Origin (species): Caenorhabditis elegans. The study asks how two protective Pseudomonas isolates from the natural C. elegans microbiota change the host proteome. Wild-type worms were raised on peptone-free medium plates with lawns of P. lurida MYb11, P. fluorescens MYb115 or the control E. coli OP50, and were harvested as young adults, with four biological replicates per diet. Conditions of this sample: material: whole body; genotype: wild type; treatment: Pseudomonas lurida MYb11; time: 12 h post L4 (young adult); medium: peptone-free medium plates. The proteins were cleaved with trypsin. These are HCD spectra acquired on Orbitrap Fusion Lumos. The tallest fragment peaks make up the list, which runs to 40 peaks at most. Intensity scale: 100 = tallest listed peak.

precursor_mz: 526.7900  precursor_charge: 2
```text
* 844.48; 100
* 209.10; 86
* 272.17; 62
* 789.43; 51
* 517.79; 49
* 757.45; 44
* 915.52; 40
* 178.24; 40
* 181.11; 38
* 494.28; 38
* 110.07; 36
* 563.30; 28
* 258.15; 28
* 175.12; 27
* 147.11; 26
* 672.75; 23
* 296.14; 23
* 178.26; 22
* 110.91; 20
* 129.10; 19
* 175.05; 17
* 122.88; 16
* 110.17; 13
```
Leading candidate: HASPVATLEK, probability 99%
Elemental formula: C46H77N13O15 | Calculated monoisotopic mass: 1051.5662 Da | Precursor error: -0.7 ppm | Matched intensity: 61% | Backbone bonds with an ion: 5 of 9 | Protein match: Moesin/ezrin/radixin homolog 1 (frm-1, G5EEG8) | Precursor neutral mass: 1051.565 Da | Order not fixed by the main ion series: P4-A6, T7-E9
Peak identities: imm(H) (110.07), y1-H2O (129.10), y1 (147.11), a2 (181.11), b2 (209.10), y2-H2O (258.15), b3 (296.14), precursor-H2O++ (517.79), b6 (563.30), y7 (757.45), y8 (844.48), y9 (915.52)